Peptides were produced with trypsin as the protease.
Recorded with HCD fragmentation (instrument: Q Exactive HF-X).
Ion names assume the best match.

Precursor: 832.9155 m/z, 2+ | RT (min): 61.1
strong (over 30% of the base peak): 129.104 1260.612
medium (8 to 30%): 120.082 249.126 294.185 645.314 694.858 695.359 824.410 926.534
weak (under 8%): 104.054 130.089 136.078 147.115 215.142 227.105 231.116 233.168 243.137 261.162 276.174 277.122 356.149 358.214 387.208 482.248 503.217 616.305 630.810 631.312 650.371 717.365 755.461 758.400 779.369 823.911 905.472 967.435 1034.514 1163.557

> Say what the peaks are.
147.115 (y1 +K); 294.185 (y2 +F); 482.248 (y4 +GM); 645.314 (y5 +Y); 758.400 (y6 +I); 905.472 (y7 +F); 1034.514 (y8 +E); 1163.557 (y9 +E); 1260.612 (y10 +P); 630.810 (y10 2+); 694.858 (y11 2+ +K); 277.122 (b2 +EF); 631.312 (b5 +KPE); 129.104 (y1-H2O); 130.089 (y1-NH3); 276.174 (y2-H2O); 387.208 (b3-H2O); 249.126 (a2); 823.911 (p-H2O 2+); 227.105 (int. PE); 233.168 (int. FI-CO); 261.162 (int. FI); 356.149 (int. PEE); 503.217 (int. PEEF); 616.305 (int. PEEFI); 779.369 (int. PEEFIY); 104.054 (immonium M); 120.082 (immonium F); 136.078 (immonium Y); 695.359 (y11 2+ M+1); 824.410 (p-H2O 2+ M+1)

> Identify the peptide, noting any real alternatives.
EFKPEEFIYGMFK (prob. 0.99)